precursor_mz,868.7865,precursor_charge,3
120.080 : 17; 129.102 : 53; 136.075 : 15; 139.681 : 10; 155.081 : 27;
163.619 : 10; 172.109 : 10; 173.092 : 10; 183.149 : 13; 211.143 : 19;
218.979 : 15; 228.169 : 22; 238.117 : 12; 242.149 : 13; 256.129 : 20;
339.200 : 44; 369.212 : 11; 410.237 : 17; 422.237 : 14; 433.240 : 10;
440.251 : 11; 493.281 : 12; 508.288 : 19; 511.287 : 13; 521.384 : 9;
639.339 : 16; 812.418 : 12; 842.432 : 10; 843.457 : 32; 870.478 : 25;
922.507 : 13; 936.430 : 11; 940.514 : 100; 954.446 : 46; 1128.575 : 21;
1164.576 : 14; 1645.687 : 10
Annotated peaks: {"129.102": "y1-H2O", "155.081": "b2", "183.149": "int(PL-CO)", "211.143": "int(PL)", "238.117": "b3-H2O", "242.149": "int(LQ)", "256.129": "b3", "339.200": "int(PLQ)", "369.212": "b4", "410.237": "int(APLQ)", "422.237": "y9 2+", "433.240": "y5", "440.251": "b5", "493.281": "b6-H2O", "508.288": "int(PPGQK)", "511.287": "b6", "639.339": "b7", "843.457": "y9", "922.507": "y10-H2O", "936.430": "b10-H2O", "940.514": "y10", "954.446": "b10", "1128.575": "y12", "1164.576": "b12"}
Leading candidate: PGTIAAQDEAPLQAIGMPPGQKGASAK
Reliability: 0.90
Mods: none | Explained intensity: 76% | Bond coverage: 12 of 26 | Protein: Alpha-ketoglutarate-dependent taurine dioxygenase (ALT_0012, A0AAN4PB49) | Position in protein: 3-29 | Precursor neutral mass: 2603.338 Da | Cleavage: one end was not made by the enzyme | Order not fixed by the main ion series: P1-G2, D8-A10, P11-L12, Q13-I15, G16-M17, P19-K22, G23-K27

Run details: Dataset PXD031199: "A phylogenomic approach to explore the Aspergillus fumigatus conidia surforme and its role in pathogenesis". Sample details: material: conidial surface peptides (trypsin shaving); medium: potato dextrose agar. For digestion, trypsin was used. Recorded on Q Exactive HF.